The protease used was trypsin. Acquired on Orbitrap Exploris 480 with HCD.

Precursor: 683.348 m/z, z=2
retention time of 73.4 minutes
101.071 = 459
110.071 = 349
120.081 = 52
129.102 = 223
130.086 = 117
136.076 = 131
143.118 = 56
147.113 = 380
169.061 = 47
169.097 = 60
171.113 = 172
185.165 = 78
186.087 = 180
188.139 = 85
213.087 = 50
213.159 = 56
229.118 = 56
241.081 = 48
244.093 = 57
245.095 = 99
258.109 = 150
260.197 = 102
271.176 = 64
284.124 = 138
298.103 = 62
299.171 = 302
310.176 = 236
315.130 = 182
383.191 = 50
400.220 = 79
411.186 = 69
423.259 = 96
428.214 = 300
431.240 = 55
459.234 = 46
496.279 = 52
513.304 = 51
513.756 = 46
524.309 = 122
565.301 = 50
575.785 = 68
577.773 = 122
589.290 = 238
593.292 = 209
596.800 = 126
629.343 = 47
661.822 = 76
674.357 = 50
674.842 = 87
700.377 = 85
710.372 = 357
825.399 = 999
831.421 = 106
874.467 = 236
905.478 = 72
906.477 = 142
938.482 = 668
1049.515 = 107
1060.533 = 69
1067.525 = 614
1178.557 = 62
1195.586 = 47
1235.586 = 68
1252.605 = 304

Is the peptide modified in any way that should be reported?
No reportable modification.

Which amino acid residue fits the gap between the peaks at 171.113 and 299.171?
The two peaks differ by 128.058; this matches glutamine (Q), residue mass 128.059.

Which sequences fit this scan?
LGQEIDGETYLK, probable

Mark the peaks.
101.07 imm(Q) | 129.10 y1-H2O | 130.09 y1-NH3 | 136.08 imm(Y) | 143.12 a2 | 147.11 y1 | 171.11 b2 | 186.09 internal GQ | 229.12 internal ID | 258.11 internal QE | 260.20 y2 | 271.18 a3 | 299.17 b3 | 315.13 internal GQE | 400.22 a4 | 411.19 b4-NH3 | 423.26 y3 | 428.21 b4 | 524.31 y4 | 589.29 y10-H2O^2 | 674.84 precursor-NH3^2 | 710.37 y6 | 825.40 y7 | 938.48 y8 | 1049.52 y9-H2O | 1067.53 y9 | 1178.56 y10-NH3 | 1195.59 y10 | 1235.59 y11-NH3 | 1252.61 y11

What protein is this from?
Transcription antitermination protein NusB (nusB, Q1MIT2, Rhizobium johnstonii), residues 49 to 60 (shared; other genes: 2).

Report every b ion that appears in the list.
b2, b3 and b4.